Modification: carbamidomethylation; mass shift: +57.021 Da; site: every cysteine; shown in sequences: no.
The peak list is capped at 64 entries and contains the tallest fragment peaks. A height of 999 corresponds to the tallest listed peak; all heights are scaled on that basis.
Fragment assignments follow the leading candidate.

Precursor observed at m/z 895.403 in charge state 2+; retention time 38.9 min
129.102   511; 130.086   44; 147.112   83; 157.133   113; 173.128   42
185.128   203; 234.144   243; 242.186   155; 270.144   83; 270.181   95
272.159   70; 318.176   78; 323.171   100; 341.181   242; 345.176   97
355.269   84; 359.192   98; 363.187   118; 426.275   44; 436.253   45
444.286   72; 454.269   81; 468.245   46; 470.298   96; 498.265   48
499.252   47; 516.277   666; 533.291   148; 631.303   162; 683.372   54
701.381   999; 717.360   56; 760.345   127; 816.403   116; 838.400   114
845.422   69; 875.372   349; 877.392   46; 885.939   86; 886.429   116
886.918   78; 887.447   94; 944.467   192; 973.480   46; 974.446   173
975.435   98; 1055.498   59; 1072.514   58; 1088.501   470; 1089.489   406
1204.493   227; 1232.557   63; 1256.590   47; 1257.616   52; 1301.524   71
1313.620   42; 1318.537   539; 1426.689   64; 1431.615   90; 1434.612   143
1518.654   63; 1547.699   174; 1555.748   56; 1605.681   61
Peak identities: 147.112 -> y1; 318.176 -> y3; 516.277 -> y5; 631.303 -> y6; 760.345 -> y7; 875.372 -> y8; 974.446 -> y9; 1204.493 -> y11; 1318.537 -> y12; 1431.615 -> y13; 1518.654 -> y14; 1605.681 -> y15; 185.128 -> b2; 272.159 -> b3; 359.192 -> b4; 129.102 -> y1-H2O; 130.086 -> y1-NH3; 498.265 -> y5-H2O; 499.252 -> y5-NH3; 341.181 -> b4-H2O; 454.269 -> b5-H2O; 157.133 -> a2
Peptide call: LASSINDDVDEDPTGNK, probability 90%
PTMs: none | Formula: C72H116N20O33 | Backbone bonds with an ion: 12 of 16 | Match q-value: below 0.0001 | Protein: Splicing factor 3B subunit 3 (A0A7M6URF9) | Residues: 1057-1073 | Precursor neutral mass: 1788.791 Da | Residues the ladder does not order: L1-A2, P13-T14, G15-N16
Probable second peptide in the scan: IKLDSCQGADPAGLESK, 2+, precursor 894.94. Ions: 234.144 -> y2; 242.186 -> b2; 355.269 -> b3; 363.187 -> y3; 470.298 -> b4; 533.291 -> y5; 701.381 -> y7; 717.360 -> b6; 816.403 -> y8; 845.422 -> b7; 887.447 -> y9; 944.467 -> y10; 973.480 -> b9; 1088.501 -> b10; 1232.557 -> y12; 1256.590 -> b12; 1313.620 -> b13; 1426.689 -> b14; 1434.612 -> y14; 1547.699 -> y15; 1555.748 -> b15

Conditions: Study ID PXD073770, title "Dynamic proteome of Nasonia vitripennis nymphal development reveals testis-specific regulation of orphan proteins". This one is from Nasonia vitripennis. Digestion protease: trypsin. Data were collected on Q Exactive HF.